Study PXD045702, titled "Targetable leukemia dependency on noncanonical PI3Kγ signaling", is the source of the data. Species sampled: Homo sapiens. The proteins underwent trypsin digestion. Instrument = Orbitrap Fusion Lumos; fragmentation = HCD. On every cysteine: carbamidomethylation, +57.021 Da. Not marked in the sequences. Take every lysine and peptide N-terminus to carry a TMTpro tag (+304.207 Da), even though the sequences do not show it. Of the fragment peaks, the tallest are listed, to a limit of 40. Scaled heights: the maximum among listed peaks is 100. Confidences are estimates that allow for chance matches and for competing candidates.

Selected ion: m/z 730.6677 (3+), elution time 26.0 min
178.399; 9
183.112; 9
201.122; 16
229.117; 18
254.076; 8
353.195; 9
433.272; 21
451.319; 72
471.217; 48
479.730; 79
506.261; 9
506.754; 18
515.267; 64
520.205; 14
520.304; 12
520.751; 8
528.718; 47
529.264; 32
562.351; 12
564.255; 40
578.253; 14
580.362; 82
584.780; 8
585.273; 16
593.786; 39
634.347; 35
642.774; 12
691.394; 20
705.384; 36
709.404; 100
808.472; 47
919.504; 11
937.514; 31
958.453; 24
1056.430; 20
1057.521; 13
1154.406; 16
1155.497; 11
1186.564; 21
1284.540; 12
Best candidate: QSNAS(+79.97)S(+79.97)DVEVEEK (0.99)
Modifications: phosphorylation on S5 and phosphorylation on S6
Formula: C72[13C]14H144N18[15N]4O39P2
Calculated monoisotopic mass: 2188.9787 Da
Error: +1.2 ppm
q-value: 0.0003
Taxon: Homo sapiens
Measured neutral mass: 2188.981 Da
Annotated peaks:
178.399; 9 [?]
183.112; 9 [?]
201.122; 16 [internal VE-CO]
229.117; 18 [internal VE]
254.076; 8 [?]
353.195; 9 [?]
433.272; 21 [b1]
451.319; 72 [y1]
471.217; 48 [?]
479.730; 79 [?]
506.261; 9 [?]
506.754; 18 [?]
515.267; 64 [?]
520.205; 14 [?]
520.304; 12 [b2]
520.751; 8 [?]
528.718; 47 [?]
529.264; 32 [?]
562.351; 12 [y2-H2O]
564.255; 40 [?]
578.253; 14 [?]
580.362; 82 [y2]
584.780; 8 [?]
585.273; 16 [?]
593.786; 39 [?]
634.347; 35 [b3]
642.774; 12 [?]
691.394; 20 [y3-H2O]
705.384; 36 [b4]
709.404; 100 [y3]
808.472; 47 [y4]
919.504; 11 [y5-H2O]
937.514; 31 [y5]
958.453; 24 [?]
1056.430; 20 [b7-H3PO4]
1057.521; 13 [?]
1154.406; 16 [b7]
1155.497; 11 [b8-H3PO4]
1186.564; 21 [?]
1284.540; 12 [b9-H3PO4]